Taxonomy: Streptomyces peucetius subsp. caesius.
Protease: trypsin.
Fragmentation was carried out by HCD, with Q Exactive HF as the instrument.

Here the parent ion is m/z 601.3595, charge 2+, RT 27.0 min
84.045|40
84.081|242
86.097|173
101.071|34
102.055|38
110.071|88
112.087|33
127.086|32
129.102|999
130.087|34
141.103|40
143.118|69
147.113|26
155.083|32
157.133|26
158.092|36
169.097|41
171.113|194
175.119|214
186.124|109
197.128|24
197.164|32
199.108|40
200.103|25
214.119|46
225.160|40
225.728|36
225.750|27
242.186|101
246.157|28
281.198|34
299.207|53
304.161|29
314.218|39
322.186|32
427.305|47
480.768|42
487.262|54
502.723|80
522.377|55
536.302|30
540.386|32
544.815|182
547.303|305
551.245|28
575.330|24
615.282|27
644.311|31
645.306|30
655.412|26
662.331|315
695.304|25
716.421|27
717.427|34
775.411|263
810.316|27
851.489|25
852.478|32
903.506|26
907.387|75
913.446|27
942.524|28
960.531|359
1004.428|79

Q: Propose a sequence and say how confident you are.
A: LKGKLDGIAMR
P(correct): 99%

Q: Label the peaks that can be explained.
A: 84.081: K-NH3 immonium; 86.097: L/I immonium; 112.087: R-NH3 immonium; 143.118: internal GI-CO; 158.092: y1-NH3; 171.113: internal GI; 175.119: y1; 186.124: internal KG; 225.160: b2-NH3; 242.186: b2; 281.198: b3-H2O; 299.207: b3; 314.218: internal KGK; 427.305: b4; 480.768: y9^2+; 522.377: b5-H2O; 536.302: y10-NH3^2+; 540.386: b5; 544.815: y10^2+; 547.303: y5; 644.311: y6-H2O; 645.306: y6-NH3; 655.412: b6; 662.331: y6; 775.411: y7; 903.506: y8; 942.524: y9-H2O; 960.531: y9

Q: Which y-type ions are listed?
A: y1, y5, y6, y7, y8, y9 and y10.

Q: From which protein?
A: Type I glyceraldehyde-3-phosphate dehydrogenase (gap, A0ABY6I3E6), residues 224 to 234.

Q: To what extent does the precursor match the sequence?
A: A theoretical m/z of 601.3579 puts the error at +2.6 ppm.

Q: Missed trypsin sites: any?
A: The missed-cleavage count is 2, with no cut after K2 and K4.